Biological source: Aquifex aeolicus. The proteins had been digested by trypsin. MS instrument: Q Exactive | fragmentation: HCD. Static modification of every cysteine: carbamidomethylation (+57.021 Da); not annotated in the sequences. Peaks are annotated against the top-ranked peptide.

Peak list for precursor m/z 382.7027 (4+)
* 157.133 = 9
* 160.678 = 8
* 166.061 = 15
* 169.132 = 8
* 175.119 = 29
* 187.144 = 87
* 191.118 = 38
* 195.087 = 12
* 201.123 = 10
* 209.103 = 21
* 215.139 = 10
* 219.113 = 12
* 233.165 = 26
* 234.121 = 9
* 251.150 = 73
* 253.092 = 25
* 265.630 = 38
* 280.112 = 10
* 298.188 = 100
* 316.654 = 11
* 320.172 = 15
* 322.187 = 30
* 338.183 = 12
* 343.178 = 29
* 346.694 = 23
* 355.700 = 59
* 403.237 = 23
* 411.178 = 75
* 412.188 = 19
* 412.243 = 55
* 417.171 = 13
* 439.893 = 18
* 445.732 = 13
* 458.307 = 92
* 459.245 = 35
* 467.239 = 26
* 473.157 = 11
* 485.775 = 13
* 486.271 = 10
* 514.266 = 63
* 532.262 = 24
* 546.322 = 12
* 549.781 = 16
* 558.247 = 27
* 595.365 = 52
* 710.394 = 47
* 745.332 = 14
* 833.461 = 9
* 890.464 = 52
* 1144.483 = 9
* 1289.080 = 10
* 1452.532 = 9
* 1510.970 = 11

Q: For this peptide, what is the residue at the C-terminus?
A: R, that is, arginine.

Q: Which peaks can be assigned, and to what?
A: 175.12 = y1 +R, 458.31 = y4 +GLL, 595.37 = y5 +H, 298.19 = y5^2, 710.39 = y6 +D, 355.70 = y6^2, 412.24 = y7^2 +I, 485.78 = y8^2 +F, 251.15 = b2 +LH, 411.18 = b3 +C, 558.25 = b4 +F, 346.69 = y6-H2O^2, 403.24 = y7-H2O^2, 195.09 = int HG, 253.09 = int DH

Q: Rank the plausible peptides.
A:
1. LHCFFIDHGLLR (confidence 0.99)

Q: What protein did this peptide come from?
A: GMP synthase [glutamine-hydrolyzing] (guaA, O66601), residues 243 to 254.